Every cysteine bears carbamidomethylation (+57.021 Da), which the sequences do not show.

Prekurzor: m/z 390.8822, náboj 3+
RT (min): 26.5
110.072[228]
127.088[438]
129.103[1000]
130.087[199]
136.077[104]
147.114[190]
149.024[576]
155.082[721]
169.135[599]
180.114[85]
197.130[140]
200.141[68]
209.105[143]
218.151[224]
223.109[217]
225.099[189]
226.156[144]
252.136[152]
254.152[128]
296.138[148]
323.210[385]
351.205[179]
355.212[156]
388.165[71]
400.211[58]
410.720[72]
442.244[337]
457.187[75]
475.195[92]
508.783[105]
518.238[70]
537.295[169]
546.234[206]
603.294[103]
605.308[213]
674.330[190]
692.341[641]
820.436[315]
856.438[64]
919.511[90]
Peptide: PGPVKSYSHAK
Chance of being right: 99%
Theoretical neutral mass: 1169.6193 Da
Mass error: +4.7 ppm
Protein: SURP and G-patch domain-containing protein 1 (SUGP1, Q8IWZ8)
Residues: 140-150
Species: Homo sapiens
Measured neutral mass: 1169.625 Da
Assigned peaks: 110.072 (imm. H), 127.088 (a2), 129.103 (y1-H2O), 130.087 (y1-NH3), 136.077 (imm. Y), 147.114 (y1), 155.082 (b2), 169.135 (int(PV-CO)), 197.130 (int(PV)), 200.141 (y2-H2O), 209.105 (int(HA)), 218.151 (y2), 225.099 (int(SH)), 252.136 (b3), 254.152 (int(GPV)), 296.138 (int(SHA)), 323.210 (a4), 351.205 (b4), 355.212 (y3), 388.165 (int(YSH)), 410.720 (y7++), 442.244 (y4), 475.195 (int(SYSH)), 508.783 (y9++), 537.295 (y10++), 605.308 (y5), 674.330 (y6-H2O), 692.341 (y6), 820.436 (y7), 919.511 (y8)

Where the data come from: The sample comes from Homo sapiens. The experiment used HCD for fragmentation.